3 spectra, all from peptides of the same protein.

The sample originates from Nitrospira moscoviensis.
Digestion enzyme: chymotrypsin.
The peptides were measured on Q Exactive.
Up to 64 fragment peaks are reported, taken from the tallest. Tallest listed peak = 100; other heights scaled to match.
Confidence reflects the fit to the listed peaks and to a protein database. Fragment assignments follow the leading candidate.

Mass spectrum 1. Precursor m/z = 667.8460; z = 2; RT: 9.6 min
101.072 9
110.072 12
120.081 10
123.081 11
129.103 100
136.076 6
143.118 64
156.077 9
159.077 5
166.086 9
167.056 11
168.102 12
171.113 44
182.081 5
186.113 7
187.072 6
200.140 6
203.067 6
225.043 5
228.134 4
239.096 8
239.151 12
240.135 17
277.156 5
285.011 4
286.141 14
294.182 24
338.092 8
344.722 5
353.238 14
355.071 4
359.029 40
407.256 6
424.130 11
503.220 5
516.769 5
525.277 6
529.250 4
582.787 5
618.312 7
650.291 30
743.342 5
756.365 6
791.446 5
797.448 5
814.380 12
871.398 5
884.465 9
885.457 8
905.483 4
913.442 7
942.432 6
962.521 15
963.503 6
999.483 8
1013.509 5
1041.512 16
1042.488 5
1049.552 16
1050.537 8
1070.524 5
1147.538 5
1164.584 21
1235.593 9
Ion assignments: 166.086 is y1 | 294.182 is y2 | 791.446 is y6 | 905.483 is y7 | 962.521 is y8 | 1049.552 is y9 | 525.277 is y9^2 | 1164.584 is y10 | 582.787 is y10^2 | 1235.593 is y11 | 618.312 is y11^2 | 171.113 is b2 | 286.141 is b3 | 814.380 is b8 | 913.442 is b9 | 1041.512 is b10 | 277.156 is y2-NH3 | 516.769 is y9-NH3^2 | 1147.538 is y10-NH3 | 143.118 is a2 | 885.457 is a9 | 1013.509 is a10 | 101.072 is imm. Q | 120.081 is imm. F
Best candidate: VADSGNNRVQKF 99%

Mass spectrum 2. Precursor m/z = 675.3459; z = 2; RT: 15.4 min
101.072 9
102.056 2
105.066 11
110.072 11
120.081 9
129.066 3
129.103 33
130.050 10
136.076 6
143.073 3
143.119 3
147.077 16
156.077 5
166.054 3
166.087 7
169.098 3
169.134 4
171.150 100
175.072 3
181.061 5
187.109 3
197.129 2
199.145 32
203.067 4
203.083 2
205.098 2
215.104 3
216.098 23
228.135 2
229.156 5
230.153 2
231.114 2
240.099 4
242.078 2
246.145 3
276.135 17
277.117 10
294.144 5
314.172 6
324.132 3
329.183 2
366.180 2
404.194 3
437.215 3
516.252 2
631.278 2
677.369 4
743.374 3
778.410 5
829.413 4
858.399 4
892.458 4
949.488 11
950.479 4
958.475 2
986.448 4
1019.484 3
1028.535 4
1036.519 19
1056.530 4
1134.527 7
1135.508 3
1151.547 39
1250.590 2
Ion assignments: 166.087 is y1 | 294.144 is y2 | 677.369 is y5 | 778.410 is y6 | 892.458 is y7 | 949.488 is y8 | 1036.519 is y9 | 1151.547 is y10 | 1250.590 is y11 | 199.145 is b2 | 314.172 is b3 | 829.413 is b8 | 1056.530 is b10 | 276.135 is y2-H2O | 277.117 is y2-NH3 | 404.194 is y3-H2O | 1019.484 is y9-NH3 | 1134.527 is y10-NH3 | 171.150 is a2 | 175.072 is int(DS-CO) | 187.109 is int(VD-CO) | 203.067 is int(DS) | 215.104 is int(VD) | 216.098 is int(NT) | 228.135 is int(VQ) | 101.072 is imm. Q | 120.081 is imm. F
Best candidate: VVDSGNTRVQQF 99%

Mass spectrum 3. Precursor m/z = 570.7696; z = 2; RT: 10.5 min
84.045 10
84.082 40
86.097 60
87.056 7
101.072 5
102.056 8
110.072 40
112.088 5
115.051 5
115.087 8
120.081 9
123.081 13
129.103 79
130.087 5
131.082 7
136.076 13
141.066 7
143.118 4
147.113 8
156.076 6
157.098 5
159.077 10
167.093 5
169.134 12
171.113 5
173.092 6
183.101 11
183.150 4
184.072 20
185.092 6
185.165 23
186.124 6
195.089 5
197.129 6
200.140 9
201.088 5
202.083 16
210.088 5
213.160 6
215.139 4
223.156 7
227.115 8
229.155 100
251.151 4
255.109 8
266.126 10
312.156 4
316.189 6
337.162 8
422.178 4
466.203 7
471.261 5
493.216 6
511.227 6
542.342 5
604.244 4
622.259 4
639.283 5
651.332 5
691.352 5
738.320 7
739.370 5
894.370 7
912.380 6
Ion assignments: 229.155 is y2 | 316.189 is y3 | 739.370 is y8 | 115.051 is b2 | 202.083 is b3 | 738.320 is b9 | 912.380 is b11 | 184.072 is b3-H2O | 255.109 is b4-H2O | 894.370 is b11-H2O | 87.056 is a2 | 266.126 is int(AGH) | 337.162 is int(AGHA) | 84.045 is imm. E-H2O | 86.097 is imm. L/I | 102.056 is imm. E | 110.072 is imm. H
Best candidate: GGSAEAGHASSPL 99%

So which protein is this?
Putative NHL repeat protein (NITMOv2_1342, A0A0K2G9Z7).

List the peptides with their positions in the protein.
VADSGNNRVQKF (233-244), GGSAEAGHASSPL (867-879), VVDSGNTRVQQF (949-960).

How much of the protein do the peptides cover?
The protein has 989 residues and they cover 37 of them (4%).